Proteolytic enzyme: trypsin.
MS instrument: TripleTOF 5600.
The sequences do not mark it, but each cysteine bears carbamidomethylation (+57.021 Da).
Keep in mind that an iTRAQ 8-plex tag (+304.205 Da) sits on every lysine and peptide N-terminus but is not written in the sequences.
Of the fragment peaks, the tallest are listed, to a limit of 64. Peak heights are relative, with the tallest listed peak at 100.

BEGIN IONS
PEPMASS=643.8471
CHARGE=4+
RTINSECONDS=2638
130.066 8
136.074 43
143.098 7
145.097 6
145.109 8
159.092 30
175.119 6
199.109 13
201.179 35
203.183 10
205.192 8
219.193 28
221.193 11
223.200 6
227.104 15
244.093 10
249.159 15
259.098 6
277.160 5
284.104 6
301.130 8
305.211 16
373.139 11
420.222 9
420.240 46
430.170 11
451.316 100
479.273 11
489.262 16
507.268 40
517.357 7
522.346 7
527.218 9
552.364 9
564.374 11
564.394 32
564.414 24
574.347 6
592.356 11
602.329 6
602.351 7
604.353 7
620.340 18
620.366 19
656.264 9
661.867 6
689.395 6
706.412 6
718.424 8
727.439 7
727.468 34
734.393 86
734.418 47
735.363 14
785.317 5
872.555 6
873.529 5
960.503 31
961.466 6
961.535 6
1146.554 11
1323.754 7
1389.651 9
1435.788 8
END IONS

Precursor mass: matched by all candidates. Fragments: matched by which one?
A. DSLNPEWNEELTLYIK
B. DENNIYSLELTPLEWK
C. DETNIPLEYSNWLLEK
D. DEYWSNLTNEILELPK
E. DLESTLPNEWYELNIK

The peptide is DSLNPEWNEELTLYIK (A). Count the b and y ions that match: 11 for A, 2 for B, 2 for C, 2 for D and 3 for E.

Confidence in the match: 99%
Ion assignments:
* 451.316 = y1
* 734.393 = b4
* 420.240 = b1
* 136.074 = imm. Y
* 507.268 = b2
* 727.468 = y3
* 564.394 = y2
* 960.503 = b6
* 159.092 = imm. W
* 620.366 = b3
* 489.262 = b2-H2O
* 305.211 = cleaved tag
* 479.273 = a2
* 592.356 = y7++
* 430.170 = internal EWN
* 1146.554 = b7
* 244.093 = internal NE
* 656.264 = internal PEWNE
* 527.218 = internal NPEW
* 1389.651 = b9
* 301.130 = internal WN
* 602.351 = b3-H2O